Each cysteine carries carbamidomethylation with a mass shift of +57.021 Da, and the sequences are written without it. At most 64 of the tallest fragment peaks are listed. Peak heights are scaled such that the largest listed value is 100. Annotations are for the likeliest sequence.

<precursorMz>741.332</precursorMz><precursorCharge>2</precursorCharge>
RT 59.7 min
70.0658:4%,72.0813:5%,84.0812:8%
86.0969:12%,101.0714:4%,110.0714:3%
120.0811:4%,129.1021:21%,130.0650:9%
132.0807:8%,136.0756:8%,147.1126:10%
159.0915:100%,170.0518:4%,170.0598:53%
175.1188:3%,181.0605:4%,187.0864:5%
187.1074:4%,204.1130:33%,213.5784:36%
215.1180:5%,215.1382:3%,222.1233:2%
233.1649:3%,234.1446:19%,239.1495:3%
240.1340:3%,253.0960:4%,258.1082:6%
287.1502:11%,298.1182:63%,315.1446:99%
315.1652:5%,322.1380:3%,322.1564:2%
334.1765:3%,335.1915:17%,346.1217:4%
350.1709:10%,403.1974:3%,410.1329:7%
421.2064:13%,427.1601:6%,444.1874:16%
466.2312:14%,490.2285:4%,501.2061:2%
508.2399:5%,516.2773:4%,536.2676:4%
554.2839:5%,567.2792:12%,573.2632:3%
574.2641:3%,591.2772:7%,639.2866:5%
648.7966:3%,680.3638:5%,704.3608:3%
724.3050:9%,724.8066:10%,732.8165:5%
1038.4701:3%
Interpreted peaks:
mz,ion
147.11,y1
234.14,y2
335.19,y3
466.23,y4
567.28,y5
680.36,y6
1038.47,y10
315.14,b2
444.19,b3
501.21,b4
129.10,y1-H2O
639.29,y12-H2O++
298.12,b2-NH3
427.16,b3-NH3
287.15,a2
732.82,p-NH3++
215.14,int(LT)
258.11,int(QE)
84.08,imm. K-NH3
86.10,imm. L/I
101.07,imm. Q
159.09,imm. W
Top hit: WQEGGDELTMTSK
Conf.: 0.99
Chemical formula: C62H96N16O24S
Monoisotopic mass: 1480.6504 Da
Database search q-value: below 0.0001
Protein match: Glyoxal oxidase (CNAG_00407, J9VLH9)
Position in protein: 169-181
Order not shown by the fragments: W1-Q2, G5-E7

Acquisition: Source species: Cryptococcus neoformans VNI. Recorded for this sample: strain: clinical isolate 2807 (VNI); material: cytoplasmic protein extract of yeast cells; medium: minimal medium. Proteins were proteolysed with trypsin. Data acquired on Q Exactive HF.